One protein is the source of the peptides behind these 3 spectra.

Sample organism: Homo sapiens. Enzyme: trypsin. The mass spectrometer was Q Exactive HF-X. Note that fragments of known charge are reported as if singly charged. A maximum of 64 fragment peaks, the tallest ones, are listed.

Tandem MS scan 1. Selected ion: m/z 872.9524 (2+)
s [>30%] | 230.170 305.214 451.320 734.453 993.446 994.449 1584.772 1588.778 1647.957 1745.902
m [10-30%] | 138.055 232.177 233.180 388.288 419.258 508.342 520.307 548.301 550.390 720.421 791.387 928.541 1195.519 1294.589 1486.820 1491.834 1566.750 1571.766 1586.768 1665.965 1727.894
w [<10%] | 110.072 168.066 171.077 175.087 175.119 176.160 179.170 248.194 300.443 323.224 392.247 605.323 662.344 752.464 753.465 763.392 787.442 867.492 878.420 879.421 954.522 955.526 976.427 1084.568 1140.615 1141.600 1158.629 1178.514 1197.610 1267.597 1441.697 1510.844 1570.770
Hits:
  (tmtpro)-NEGGESDW(ox)VK(tmtpro) (0.90)
Assignments:
* 305.214 = whole tag
* 419.258 = b1
* 451.320 = y1
* 520.307 = a2
* 548.301 = b2
* 550.390 = y2
* 605.323 = b3
* 662.344 = b4
* 734.453 = y3-18
* 752.464 = y3
* 763.392 = a5
* 791.387 = b5
* 867.492 = y4
* 878.420 = b6
* 954.522 = y5
* 976.427 = b7-17
* 993.446 = b7
* 1195.519 = b8
* 1197.610 = y8
* 1294.589 = b9

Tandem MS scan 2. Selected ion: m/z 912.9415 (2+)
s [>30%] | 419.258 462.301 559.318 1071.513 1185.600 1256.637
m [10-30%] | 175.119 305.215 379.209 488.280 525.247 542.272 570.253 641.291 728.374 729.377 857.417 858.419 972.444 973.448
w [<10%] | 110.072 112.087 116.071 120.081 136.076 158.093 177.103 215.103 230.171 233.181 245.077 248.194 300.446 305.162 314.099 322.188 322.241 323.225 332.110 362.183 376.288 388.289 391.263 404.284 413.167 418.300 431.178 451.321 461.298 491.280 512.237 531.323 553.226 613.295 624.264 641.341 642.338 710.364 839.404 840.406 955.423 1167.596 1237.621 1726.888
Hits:
  (tmtpro)-NC(triox)AIVDESVYGFR (0.90)
Assignments:
* 112.087 = immonium R-17
* 120.081 = immonium F
* 136.076 = immonium Y
* 158.093 = y1-17
* 175.119 = y1
* 305.162 = y2-17
* 305.215 = whole tag
* 314.099 = DES-18 internal
* 322.188 = y2
* 332.110 = DES internal
* 362.183 = y3-17
* 379.209 = y3
* 391.263 = a1
* 419.258 = b1
* 431.178 = VDES internal
* 525.247 = y4-17
* 542.272 = y4
* 553.226 = b2-17
* 570.253 = b2
* 613.295 = a3
* 624.264 = b3-17
* 641.291 = b3
* 641.341 = y5
* 710.364 = y6-18
* 728.374 = y6
* 839.404 = y7-18
* 857.417 = y7
* 955.423 = y8-17
* 972.444 = y8
* 1071.513 = y9
* 1237.621 = y11-18

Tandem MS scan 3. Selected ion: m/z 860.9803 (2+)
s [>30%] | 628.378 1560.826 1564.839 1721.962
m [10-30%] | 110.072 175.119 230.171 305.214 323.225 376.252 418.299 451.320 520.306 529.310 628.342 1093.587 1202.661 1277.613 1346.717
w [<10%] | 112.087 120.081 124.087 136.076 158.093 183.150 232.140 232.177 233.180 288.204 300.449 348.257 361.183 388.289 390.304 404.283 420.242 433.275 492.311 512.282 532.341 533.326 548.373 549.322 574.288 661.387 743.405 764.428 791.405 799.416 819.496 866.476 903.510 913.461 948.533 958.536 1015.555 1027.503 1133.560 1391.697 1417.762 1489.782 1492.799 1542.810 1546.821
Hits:
  (tmtpro)-AGSPFTIDVPISGR (0.99)
Assignments:
* 112.087 = immonium R-17
* 120.081 = immonium F
* 158.093 = y1-17
* 175.119 = y1
* 232.140 = y2
* 305.214 = whole tag
* 348.257 = a1
* 376.252 = b1
* 433.275 = b2
* 492.311 = a3
* 512.282 = y5-17
* 520.306 = b3
* 529.310 = y5
* 574.288 = PFTID internal
* 628.378 = y6
* 743.405 = y7
* 764.428 = b5
* 1093.587 = b8

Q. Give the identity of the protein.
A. Titin (TTN, Q8WZ42).